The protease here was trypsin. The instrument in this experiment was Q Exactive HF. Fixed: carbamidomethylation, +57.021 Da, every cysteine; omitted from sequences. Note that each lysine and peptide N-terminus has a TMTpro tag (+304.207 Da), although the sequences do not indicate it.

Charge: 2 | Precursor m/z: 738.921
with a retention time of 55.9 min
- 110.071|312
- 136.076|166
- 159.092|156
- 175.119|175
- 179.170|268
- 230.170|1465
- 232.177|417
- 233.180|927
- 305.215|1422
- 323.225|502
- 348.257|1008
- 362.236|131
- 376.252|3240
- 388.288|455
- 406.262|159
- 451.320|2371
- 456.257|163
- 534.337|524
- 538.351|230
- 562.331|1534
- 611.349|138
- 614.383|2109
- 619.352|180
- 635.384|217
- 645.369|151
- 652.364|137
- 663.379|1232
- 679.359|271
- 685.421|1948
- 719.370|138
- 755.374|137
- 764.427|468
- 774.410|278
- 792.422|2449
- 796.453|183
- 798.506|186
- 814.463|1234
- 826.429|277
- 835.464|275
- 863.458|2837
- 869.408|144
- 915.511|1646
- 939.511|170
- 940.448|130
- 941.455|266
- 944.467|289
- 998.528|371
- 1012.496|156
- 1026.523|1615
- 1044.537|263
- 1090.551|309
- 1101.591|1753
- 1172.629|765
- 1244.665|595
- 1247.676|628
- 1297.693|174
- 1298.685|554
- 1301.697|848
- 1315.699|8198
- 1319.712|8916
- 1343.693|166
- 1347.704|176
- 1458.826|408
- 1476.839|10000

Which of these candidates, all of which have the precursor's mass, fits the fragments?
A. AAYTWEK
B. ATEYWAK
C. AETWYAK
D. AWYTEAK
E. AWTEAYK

E; AWTEAYK.

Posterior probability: 99%
Assignments:
451.320 y1
614.383 y2
685.421 y3
814.463 y4
915.511 y5
1101.591 y6
376.252 b1
562.331 b2
663.379 b3
792.422 b4
863.458 b5
1026.523 b6
796.453 y4-18
645.369 b3-18
774.410 b4-18
348.257 a1
534.337 a2
635.384 a3
764.427 a4
835.464 a5
998.528 a6
1476.839 prec
136.076 immonium Y
159.092 immonium W
305.215 whole tag